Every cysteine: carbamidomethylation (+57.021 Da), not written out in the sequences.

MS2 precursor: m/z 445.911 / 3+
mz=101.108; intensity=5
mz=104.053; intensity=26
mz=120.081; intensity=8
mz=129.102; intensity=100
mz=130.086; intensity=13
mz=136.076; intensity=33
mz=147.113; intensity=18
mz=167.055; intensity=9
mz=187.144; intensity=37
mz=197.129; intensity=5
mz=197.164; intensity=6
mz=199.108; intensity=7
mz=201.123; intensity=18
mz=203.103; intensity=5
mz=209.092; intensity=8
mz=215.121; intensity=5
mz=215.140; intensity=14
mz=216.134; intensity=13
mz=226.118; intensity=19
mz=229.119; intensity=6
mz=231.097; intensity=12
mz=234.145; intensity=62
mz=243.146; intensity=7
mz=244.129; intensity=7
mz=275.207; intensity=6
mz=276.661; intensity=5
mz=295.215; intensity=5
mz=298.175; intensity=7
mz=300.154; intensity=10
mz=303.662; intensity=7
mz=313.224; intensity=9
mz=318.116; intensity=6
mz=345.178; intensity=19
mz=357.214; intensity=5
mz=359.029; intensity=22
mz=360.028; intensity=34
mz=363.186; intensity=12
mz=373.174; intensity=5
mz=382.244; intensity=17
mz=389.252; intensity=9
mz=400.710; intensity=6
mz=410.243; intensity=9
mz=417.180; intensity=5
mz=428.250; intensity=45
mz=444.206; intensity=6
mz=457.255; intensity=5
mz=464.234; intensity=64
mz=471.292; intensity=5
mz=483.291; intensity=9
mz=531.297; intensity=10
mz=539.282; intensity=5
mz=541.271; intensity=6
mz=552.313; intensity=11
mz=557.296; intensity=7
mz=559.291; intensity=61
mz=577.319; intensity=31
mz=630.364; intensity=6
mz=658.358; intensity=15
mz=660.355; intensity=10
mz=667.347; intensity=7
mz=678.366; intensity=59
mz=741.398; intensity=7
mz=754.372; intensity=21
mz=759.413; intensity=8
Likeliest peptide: KLADMVTLTESK
Confidence in the match: 99%
PTMs: none
Elemental formula: C57H102N14O20S
Theoretical neutral mass: 1334.7116 Da
Intensity explained: 69%
Backbone bonds with an ion: 9 of 11
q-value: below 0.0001
Protein: Penicillin-binding protein PBP2B (pbp2b, A0AAX1JZC5)
Location: 109-120
Taxon: Streptococcus mutans
Marked peaks: 147.11 [y1] | 234.15 [y2] | 363.19 [y3] | 464.23 [y4] | 577.32 [y5] | 678.37 [y6] | 313.22 [b3] | 428.25 [b4] | 559.29 [b5] | 658.36 [b6] | 759.41 [b7] | 129.10 [y1-H2O] | 130.09 [y1-NH3] | 216.13 [y2-H2O] | 345.18 [y3-H2O] | 660.36 [y6-H2O] | 295.22 [b3-H2O] | 410.24 [b4-H2O] | 741.40 [b7-H2O] | 101.11 [a1] | 531.30 [a5] | 630.36 [a6] | 187.14 [internal-TL-CO] | 197.13 [internal-TL-H2O] | 201.12 [internal-VT] | 203.10 [internal-TE-CO] | 215.14 [internal-TL] | 231.10 [internal-TE] | 300.15 [internal-LAD] | 417.18 [internal-ADMV] | 104.05 [imm. M]

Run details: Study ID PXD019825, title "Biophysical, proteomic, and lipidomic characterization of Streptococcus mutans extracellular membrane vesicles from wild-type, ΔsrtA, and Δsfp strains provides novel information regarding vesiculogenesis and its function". This sample is of Streptococcus mutans serotype C origin. Conditions of this sample: material: cytoplasmic membrane; medium: Terleckyj defined medium; genotype: wild type. Digested with trypsin. The data come from Q Exactive HF.